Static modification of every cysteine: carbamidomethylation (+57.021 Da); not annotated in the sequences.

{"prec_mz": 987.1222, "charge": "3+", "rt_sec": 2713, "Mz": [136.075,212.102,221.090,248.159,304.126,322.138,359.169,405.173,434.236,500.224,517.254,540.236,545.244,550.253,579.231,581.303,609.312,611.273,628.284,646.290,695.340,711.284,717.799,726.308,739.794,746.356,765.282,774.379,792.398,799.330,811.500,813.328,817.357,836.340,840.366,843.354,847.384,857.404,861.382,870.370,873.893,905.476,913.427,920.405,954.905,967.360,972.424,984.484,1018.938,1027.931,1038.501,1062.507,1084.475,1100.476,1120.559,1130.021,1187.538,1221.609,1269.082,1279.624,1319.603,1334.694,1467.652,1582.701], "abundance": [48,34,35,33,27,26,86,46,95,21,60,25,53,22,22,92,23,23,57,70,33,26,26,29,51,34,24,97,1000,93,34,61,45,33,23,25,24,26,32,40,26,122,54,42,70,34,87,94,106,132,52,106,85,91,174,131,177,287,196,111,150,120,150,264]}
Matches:
1. YGTTYDYEHGPHGFLTSQIPNFWTK: 0.99
Mods: none
Precursor error: -5.6 ppm
Explained intensity: 67%
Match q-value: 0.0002
Neutral mass: 2958.345 Da
Order not shown by the fragments: Y1-G2, Y7-H12, S17-Q18, T24-K25
Fragment ions: [(136.075, "immonium Y"), (212.102, "int PN"), (221.090, "b2"), (248.159, "y2"), (304.126, "b3-H2O"), (322.138, "b3"), (359.169, "int PNF"), (405.173, "b4-H2O"), (434.236, "y3"), (545.244, "int PNFW"), (581.303, "y4"), (646.290, "int PNFWT"), (695.340, "y5"), (711.284, "b12++"), (739.794, "b13++"), (774.379, "y6-H2O"), (792.398, "y6"), (813.328, "b14++"), (905.476, "y7"), (920.405, "b16++"), (954.905, "b17-H2O++"), (1018.938, "b18-H2O++"), (1027.931, "b18++"), (1084.475, "b19++"), (1120.559, "y9"), (1130.021, "y19++"), (1187.538, "y20++"), (1221.609, "y10"), (1269.082, "y21++"), (1319.603, "y22++"), (1334.694, "y11")]

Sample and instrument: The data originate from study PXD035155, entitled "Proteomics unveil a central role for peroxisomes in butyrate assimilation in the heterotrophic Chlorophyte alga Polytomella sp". Organism(s): Polytomella sp. SAG 198.80. Experimental condition: strain: SAG 198.80; material: cells; medium: HAP medium with acetate (1 gC/L); time: exponential growth phase. Proteolytic enzyme: trypsin. Measurements were performed with Q Exactive HF as the instrument.